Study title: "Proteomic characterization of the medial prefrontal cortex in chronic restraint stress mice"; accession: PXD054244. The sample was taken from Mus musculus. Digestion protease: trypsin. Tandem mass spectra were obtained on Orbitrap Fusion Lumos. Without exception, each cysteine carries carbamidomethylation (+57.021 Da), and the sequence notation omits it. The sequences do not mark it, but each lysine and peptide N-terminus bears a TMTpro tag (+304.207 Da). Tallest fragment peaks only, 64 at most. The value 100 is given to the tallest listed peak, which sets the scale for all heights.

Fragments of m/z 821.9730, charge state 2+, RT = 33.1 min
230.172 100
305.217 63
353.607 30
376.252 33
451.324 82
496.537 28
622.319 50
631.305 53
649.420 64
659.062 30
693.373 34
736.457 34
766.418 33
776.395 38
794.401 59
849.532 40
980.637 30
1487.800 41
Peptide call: AMDATLSPTK - very high
Modified residues: only the fixed ones | Formula: C59[13C]14H125N13[15N]4O22S | Bonds covered: 6 of 9 | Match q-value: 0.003 | Source protein: Microtubule-actin cross-linking factor 1, isoforms 1/2/3/4 (Macf1, Q9QXZ0) | Precursor neutral mass: 1641.931 Da
Matched peaks:
| m/z | ion |
|---|---|
| 305.217 | cleaved tag |
| 376.252 | b1 |
| 451.324 | y1 |
| 622.319 | b3 |
| 649.420 | y3 |
| 736.457 | y4 |
| 776.395 | b5-H2O |
| 794.401 | b5 |
| 849.532 | y5 |